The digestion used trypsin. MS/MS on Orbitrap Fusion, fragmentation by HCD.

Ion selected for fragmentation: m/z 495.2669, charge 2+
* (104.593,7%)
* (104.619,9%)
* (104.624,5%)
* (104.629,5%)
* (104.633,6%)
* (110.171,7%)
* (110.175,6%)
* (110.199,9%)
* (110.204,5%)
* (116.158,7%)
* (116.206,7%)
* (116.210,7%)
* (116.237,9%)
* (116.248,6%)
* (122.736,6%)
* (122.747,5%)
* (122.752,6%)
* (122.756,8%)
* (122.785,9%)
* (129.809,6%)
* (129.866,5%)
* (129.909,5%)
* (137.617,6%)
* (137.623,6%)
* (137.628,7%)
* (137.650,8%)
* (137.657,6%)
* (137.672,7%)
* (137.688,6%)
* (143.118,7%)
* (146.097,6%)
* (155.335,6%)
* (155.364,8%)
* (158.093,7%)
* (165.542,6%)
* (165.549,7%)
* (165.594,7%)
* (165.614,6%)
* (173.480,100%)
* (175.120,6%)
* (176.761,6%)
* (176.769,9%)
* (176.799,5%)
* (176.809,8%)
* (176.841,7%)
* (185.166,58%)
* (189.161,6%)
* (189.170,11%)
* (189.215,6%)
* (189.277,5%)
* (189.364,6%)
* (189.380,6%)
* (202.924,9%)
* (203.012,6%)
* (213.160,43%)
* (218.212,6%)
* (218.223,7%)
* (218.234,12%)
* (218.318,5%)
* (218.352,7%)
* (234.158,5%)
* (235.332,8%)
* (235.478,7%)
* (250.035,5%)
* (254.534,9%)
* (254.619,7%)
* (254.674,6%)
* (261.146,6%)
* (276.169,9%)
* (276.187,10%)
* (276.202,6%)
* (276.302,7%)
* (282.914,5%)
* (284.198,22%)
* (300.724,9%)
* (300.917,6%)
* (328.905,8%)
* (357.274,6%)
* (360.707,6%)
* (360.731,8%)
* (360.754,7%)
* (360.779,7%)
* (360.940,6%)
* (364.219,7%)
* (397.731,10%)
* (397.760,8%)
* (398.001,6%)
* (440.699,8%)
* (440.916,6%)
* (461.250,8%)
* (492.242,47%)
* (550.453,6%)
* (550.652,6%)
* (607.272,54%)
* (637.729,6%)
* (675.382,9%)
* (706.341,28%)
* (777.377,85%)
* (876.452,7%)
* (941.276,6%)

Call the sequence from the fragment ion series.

The precursor, m/z 495.2669 with charge state 2+, has neutral mass 988.519 Da.

Starting from water plus a proton (19.018), the y series reads from the C-terminus:
y1 175.120: +156.102 = R
y2 276.169: +101.049 = T
y4 492.242: +216.073 = a gap that could be D + T, or E + S
y5 607.272: +115.030 = possibly D
y6 706.341: +99.069 = V
y7 777.377: +71.036 = A
y8 876.452: +99.075 = V
Delta (MH+ - last y): 113.07 = L/I

b series from the N-terminal end, starting value H+ (1.007):
b2 213.160: +212.153 = a gap that could be L/I + V
b3 284.198: +71.038 = A

What the steps support is LVAV<gap 115.030><gap 216.073>TR; they leave the rest open. Each L may be isoleucine.

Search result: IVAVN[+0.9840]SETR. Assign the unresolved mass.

- N[+0.9840]: calculated 115.027, observed 115.030
- SE: calculated 216.075, observed 216.073
Whole peptide: calculated 988.519 Da, measured 988.519.

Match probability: 99%
Peak assignments: 175.120: y1, 276.169: y2, 492.242: y4, 607.272: y5, 706.341: y6, 777.377: y7, 876.452: y8, 213.160: b2, 284.198: b3, 158.093: y1-17, 185.166: a2